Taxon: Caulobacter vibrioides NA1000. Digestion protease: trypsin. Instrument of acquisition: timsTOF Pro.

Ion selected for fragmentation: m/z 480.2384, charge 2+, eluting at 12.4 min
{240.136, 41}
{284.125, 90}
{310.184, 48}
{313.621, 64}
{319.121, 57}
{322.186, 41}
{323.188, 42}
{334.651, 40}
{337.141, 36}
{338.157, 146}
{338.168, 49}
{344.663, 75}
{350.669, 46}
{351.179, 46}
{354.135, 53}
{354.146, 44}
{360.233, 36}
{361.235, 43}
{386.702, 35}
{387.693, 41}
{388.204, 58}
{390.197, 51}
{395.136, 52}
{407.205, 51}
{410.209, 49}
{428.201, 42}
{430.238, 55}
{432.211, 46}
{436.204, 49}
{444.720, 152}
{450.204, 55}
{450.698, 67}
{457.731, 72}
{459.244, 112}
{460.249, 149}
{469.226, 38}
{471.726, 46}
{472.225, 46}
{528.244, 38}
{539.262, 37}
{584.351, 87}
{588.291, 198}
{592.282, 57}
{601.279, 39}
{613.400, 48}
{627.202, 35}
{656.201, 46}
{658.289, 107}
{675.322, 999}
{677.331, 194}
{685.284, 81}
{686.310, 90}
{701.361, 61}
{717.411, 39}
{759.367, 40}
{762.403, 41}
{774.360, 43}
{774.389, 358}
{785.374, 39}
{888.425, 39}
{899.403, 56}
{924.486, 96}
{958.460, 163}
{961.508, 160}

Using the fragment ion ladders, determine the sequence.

Taking the precursor at m/z 480.2384 with its charge of 2+, we get a neutral mass of 958.462 Da.

The y series goes from the C-terminus, and its starting value is water plus a proton (19.018):
y2 322.186: +303.168 = possibly F + R
y3 459.244: +137.058 = H
y4 588.291: +129.047 = E
y5 675.322: +87.031 = S
y6 774.389: +99.067 = V
y7 888.425: +114.036 = N
From: last y ion; to: whole peptide (MH+); difference: 71.04 = A

Sequence with mass gaps: ANVSEH{303.168}.

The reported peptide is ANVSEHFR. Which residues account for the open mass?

Gap 303.168 -> FR (303.170)
The whole peptide comes to 958.462 Da, against 958.462 measured.

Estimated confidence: high
Peak labels: 322.186 -> y2+ | 338.168 -> y5++ | 387.693 -> y6++ | 436.204 -> y7-NH3++ | 444.720 -> y7++ | 459.244 -> y3+ | 471.726 -> precursor-NH3++ | 472.225 -> precursor-NH3++ isotope | 588.291 -> y4+ | 658.289 -> y5-NH3+ | 675.322 -> y5+ | 774.389 -> y6+ | 888.425 -> y7+